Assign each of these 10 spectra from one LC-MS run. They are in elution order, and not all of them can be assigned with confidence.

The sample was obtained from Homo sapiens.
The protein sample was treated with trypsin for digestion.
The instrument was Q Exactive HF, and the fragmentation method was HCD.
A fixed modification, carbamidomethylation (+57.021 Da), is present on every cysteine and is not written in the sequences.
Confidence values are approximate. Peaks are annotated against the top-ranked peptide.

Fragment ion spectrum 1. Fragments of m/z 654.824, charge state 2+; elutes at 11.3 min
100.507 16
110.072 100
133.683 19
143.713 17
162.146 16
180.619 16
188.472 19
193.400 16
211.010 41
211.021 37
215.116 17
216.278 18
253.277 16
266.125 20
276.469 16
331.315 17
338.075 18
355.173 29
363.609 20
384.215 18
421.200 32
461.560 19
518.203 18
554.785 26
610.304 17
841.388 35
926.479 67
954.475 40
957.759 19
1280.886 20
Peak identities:
* 110.07 = imm. H
* 355.17 = y3
* 421.20 = b8^2
* 610.30 = b11^2
* 841.39 = b8
* 926.48 = a9
* 954.48 = b9
Likeliest peptide: RGSNTTSHLHQA (65%)

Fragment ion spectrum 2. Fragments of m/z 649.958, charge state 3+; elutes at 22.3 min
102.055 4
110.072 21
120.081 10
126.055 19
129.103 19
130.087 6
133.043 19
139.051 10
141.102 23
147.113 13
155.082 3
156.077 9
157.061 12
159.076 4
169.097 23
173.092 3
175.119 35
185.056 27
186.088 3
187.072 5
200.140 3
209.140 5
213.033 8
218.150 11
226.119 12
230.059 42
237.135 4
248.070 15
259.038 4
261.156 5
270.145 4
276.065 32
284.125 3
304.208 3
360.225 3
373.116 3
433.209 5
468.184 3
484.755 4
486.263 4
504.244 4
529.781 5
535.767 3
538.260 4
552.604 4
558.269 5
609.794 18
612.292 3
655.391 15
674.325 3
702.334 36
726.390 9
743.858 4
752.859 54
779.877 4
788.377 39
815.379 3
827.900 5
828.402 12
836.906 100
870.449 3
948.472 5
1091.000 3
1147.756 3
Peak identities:
* 133.04 = a1
* 141.10 = internal PA-28
* 155.08 = internal PG
* 159.08 = internal TG
* 169.10 = internal PA
* 173.09 = internal AT
* 175.12 = y1
* 186.09 = internal GQ
* 248.07 = a2
* 270.15 = internal PAT
* 276.07 = b2
* 284.13 = internal DPA
* 373.12 = b3
* 486.26 = y9^2
* 529.78 = y10^2
* 558.27 = y16^3
* 609.79 = y11^2
* 655.39 = y7
* 702.33 = y13^2
* 743.86 = y14-18^2
* 752.86 = y14^2
* 788.38 = y15^2
* 827.90 = y16-18^2
* 836.91 = y16^2
Likeliest peptide: CDPATGQCSCRPGVGGLR (99%)
Stretches of unproven order: C1-D2, G6-Q7, C10-R11, P12-L17

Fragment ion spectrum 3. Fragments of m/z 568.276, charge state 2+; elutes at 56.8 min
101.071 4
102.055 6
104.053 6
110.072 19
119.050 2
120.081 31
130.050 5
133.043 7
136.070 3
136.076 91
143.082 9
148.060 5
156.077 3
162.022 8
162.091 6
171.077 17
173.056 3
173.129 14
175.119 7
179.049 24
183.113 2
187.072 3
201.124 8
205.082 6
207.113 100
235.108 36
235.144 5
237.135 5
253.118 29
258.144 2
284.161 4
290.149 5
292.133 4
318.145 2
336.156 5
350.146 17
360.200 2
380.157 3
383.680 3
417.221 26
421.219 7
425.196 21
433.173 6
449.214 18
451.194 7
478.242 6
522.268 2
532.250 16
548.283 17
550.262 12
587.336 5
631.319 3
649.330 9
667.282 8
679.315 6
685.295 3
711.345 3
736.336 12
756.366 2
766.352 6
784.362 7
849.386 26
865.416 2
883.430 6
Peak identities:
* 110.07 = imm. H
* 120.08 = imm. F
* 136.08 = imm. Y
* 207.11 = a2
* 235.11 = b2
* 237.14 = internal HV
* 253.12 = y2
* 318.15 = b3-18
* 336.16 = b3
* 350.15 = internal PDH
* 383.68 = b7-18^2
* 449.21 = internal PDHV
* 451.19 = internal TPDH
* 548.28 = internal PDHVV
* 667.28 = b6-18
* 685.30 = b6
* 711.35 = internal PDHVVY
* 756.37 = a7
* 766.35 = b7-18
* 784.36 = b7
* 865.42 = b8-18
* 883.43 = b8
Likeliest peptide: SFTPDHVVYA (95%)
Stretches of unproven order: S1-F2, P4-H6, Y9-A10

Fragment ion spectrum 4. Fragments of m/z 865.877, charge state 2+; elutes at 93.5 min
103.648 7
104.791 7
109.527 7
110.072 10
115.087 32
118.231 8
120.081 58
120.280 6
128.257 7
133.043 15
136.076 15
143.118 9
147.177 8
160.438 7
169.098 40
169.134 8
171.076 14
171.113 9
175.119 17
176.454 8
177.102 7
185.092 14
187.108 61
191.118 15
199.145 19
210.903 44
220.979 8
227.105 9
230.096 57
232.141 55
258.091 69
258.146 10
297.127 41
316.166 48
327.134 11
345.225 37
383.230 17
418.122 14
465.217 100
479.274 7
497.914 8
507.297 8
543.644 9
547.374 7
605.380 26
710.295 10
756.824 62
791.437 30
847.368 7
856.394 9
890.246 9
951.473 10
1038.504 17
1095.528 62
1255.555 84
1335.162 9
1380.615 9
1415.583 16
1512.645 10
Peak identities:
* 120.08 = imm. F
* 133.04 = imm. C(cam)
* 143.12 = internal IG-28
* 169.10 = internal AP
* 171.11 = internal IG
* 175.12 = y1
* 191.12 = a2
* 230.10 = internal PC-28
* 232.14 = y2
* 258.09 = internal PC
* 316.17 = b3
* 345.23 = y3
* 418.12 = internal PCC
* 605.38 = y5
* 756.82 = y13^2
* 791.44 = y7
* 951.47 = y8
* 1038.50 = y9
* 1095.53 = y10
* 1255.56 = y11
* 1415.58 = y12
* 1512.65 = y13
Likeliest peptide: FAPCCGSCGEFIIGR (99%)
Stretches of unproven order: F1-A2, G9-E10, F11-I12

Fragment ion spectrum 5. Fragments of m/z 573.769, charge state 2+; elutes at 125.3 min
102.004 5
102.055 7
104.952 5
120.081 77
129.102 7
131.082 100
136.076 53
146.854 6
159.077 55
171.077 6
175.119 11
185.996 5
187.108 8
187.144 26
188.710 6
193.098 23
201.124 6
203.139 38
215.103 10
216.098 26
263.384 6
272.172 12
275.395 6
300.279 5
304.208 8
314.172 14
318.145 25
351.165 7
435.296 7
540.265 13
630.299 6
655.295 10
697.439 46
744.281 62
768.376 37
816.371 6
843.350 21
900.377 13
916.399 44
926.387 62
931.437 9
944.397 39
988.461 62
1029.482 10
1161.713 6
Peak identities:
* 102.06 = imm. E
* 131.08 = a2
* 136.08 = imm. Y
* 159.08 = b2
* 216.10 = b3
* 655.30 = y6
* 768.38 = y7
* 931.44 = y8
* 988.46 = y9
Likeliest peptide: TGGYLTESGYV (40%)

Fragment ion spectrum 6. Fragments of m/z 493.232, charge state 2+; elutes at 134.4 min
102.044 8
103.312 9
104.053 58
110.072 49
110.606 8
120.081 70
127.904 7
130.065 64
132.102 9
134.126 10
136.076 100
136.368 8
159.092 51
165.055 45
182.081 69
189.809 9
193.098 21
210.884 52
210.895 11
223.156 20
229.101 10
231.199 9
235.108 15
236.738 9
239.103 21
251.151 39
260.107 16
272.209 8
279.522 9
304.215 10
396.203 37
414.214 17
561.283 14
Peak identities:
* 110.07 = imm. H
* 120.08 = imm. F
* 136.08 = imm. Y
* 159.09 = imm. W
* 182.08 = y1
* 223.16 = a2
* 239.10 = y2
* 251.15 = b2
* 396.20 = b3-18
* 414.21 = b3
* 561.28 = b4
Likeliest peptide: HLYFWGY (98%)
Stretches of unproven order: H1-L2

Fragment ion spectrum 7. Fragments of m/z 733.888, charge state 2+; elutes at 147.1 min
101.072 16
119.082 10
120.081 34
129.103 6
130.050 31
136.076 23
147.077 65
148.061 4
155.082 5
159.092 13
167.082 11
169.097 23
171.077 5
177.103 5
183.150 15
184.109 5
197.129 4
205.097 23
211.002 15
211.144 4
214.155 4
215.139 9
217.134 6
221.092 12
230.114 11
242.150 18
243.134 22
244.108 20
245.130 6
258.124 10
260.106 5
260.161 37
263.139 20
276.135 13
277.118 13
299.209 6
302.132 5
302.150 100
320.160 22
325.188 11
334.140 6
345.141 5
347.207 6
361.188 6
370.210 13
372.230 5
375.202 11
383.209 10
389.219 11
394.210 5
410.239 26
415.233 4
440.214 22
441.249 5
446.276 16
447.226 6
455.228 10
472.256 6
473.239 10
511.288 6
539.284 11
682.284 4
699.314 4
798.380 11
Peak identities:
* 101.07 = a1
* 130.05 = y1-17
* 147.08 = y1
* 242.15 = y2-18
* 243.13 = y2-17
* 260.11 = b2
* 260.16 = y2
* 325.19 = internal PIGG
* 370.21 = y3-18
* 410.24 = internal PALQ
* 440.21 = internal PIGGD
* 539.28 = internal PIGGDV
* 682.28 = b7-17
* 699.31 = b7
* 798.38 = b8
Likeliest peptide: QMPIGGDVPALQLQ (75%) / MQPIGGDVPALQLQ (5%)
Two adjacent residues could be the other way round.

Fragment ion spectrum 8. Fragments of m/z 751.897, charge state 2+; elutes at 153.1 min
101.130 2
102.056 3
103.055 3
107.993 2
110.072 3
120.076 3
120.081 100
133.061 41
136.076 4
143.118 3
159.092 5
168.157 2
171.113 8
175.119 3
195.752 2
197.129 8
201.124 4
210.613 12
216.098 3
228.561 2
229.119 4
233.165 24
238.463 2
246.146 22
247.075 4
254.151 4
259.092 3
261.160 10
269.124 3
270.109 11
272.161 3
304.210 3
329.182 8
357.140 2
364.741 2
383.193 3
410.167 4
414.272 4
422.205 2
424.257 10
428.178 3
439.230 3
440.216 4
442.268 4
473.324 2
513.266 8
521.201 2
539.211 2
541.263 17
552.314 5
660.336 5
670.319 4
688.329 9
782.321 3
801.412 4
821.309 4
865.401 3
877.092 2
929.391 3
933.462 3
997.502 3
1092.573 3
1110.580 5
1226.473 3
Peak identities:
* 120.08 = imm. F
* 133.06 = y1
* 143.12 = internal LG-28
* 171.11 = internal LG
* 229.12 = y2-17
* 233.17 = internal LF-28
* 246.15 = y2
* 254.15 = b3-18
* 261.16 = internal LF
* 270.11 = internal PGD
* 272.16 = b3
* 329.18 = b4
* 357.14 = internal PGDS
* 414.27 = a5
* 424.26 = b5-18
* 428.18 = internal PGDSA
* 442.27 = b5
* 541.26 = internal PGDSAL
* 552.31 = b6-18
* 933.46 = y9
* 997.50 = b11
* 1092.57 = b12-18
* 1110.58 = b12
Likeliest peptide: GTLGLQPGDSALFIN (99%)
Stretches of unproven order: G1-L3, P7-A11

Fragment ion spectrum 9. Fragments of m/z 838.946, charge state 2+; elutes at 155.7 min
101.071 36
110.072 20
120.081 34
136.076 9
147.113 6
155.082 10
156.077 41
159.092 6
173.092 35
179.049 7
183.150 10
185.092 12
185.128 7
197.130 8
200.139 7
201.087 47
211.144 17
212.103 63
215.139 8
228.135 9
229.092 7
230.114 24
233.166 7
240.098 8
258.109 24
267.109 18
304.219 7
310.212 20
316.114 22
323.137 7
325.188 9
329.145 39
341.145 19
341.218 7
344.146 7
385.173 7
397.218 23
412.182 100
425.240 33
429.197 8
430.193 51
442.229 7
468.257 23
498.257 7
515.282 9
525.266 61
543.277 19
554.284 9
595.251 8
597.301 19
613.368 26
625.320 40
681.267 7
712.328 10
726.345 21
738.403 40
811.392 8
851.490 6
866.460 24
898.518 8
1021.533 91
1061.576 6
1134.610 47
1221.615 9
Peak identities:
* 101.07 = imm. Q
* 110.07 = imm. H
* 156.08 = y1
* 173.09 = a2
* 183.15 = internal LP-28
* 185.13 = internal AL
* 197.13 = internal TI-18
* 201.09 = b2
* 211.14 = internal LP
* 212.10 = internal QT-18
* 215.14 = internal TI
* 230.11 = internal QT
* 240.10 = internal EQ-18
* 258.11 = internal EQ
* 267.11 = y2-17
* 310.21 = internal PLV
* 316.11 = internal DEA
* 329.15 = b3
* 344.15 = internal VDE
* 397.22 = y3
* 412.18 = b4-18
* 425.24 = internal PLVD
* 429.20 = internal DEAL
* 430.19 = b4
* 442.23 = internal EALQ
* 468.26 = y4
* 515.28 = a5
* 525.27 = b5-18
* 543.28 = b5
* 554.28 = internal PLVDE
* 597.30 = y5
* 625.32 = internal PLVDEA
* 712.33 = y6
* 811.39 = y7
* 1021.53 = y9
* 1134.61 = y10
Likeliest peptide: AEQTILPLVDEALQH (99%)
Stretches of unproven order: A1-E2, P7-L8, L13-Q14

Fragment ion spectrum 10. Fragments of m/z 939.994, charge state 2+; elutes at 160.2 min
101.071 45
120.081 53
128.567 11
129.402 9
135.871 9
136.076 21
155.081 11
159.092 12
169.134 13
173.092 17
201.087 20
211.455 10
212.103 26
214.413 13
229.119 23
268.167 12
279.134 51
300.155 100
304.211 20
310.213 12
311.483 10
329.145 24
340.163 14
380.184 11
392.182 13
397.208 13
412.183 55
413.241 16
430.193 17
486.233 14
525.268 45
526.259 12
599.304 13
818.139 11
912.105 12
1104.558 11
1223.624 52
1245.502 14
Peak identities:
* 101.07 = imm. Q
* 173.09 = a2
* 201.09 = b2
* 310.21 = internal PLV
* 329.15 = b3
* 340.16 = y3-18
* 412.18 = b4-18
* 430.19 = b4
* 486.23 = y4
* 525.27 = b5-18
* 1223.62 = y11
Likeliest peptide: AEQTILPLVDEALQHTT (90%)
Stretches of unproven order: A1-E2, P7-L13, Q14-T17